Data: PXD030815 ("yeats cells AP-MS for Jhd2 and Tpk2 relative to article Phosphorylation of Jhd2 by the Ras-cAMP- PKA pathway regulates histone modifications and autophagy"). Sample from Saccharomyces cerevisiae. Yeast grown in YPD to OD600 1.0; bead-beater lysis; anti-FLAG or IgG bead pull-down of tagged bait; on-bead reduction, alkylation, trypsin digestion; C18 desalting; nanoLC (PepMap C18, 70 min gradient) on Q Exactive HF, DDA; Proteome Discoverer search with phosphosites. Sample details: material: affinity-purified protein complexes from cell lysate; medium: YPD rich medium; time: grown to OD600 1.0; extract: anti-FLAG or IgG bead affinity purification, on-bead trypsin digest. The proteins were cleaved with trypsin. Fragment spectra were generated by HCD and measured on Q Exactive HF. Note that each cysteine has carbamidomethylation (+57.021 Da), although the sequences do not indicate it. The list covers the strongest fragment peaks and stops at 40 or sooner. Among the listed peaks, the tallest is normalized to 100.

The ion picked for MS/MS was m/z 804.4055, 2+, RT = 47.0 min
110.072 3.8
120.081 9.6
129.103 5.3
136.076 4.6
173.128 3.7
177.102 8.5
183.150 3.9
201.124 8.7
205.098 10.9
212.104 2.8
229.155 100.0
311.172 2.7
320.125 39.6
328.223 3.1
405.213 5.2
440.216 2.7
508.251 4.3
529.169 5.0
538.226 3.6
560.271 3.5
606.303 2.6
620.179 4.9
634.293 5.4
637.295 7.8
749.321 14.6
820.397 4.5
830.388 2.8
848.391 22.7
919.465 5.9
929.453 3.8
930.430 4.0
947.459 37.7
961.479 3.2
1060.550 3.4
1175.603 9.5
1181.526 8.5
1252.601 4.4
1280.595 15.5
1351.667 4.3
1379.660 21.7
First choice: GFDIPNVEGHDVVPL (prob. 0.98)
Elemental formula: C73H110N18O23
Monoisotopic mass: 1606.7991 Da
Cleavages seen: 6 of 14
Taxon: Saccharomyces cerevisiae
Fragment assignments:
m/z 229.155: y_2
m/z 328.223: y_3
m/z 1175.603: y_11
m/z 205.098: b_2
m/z 320.125: b_3
m/z 1181.526: b_11
m/z 1280.595: b_12
m/z 1379.660: b_13
m/z 1060.550: y_10-18
m/z 177.102: a_2
m/z 1252.601: a_12
m/z 1351.667: a_13
m/z 212.104: int(PN)
m/z 311.172: int(PNV)
m/z 440.216: int(DIPN)
m/z 634.293: int(PNVEGH)
m/z 110.072: Imm-H
m/z 120.081: Imm-F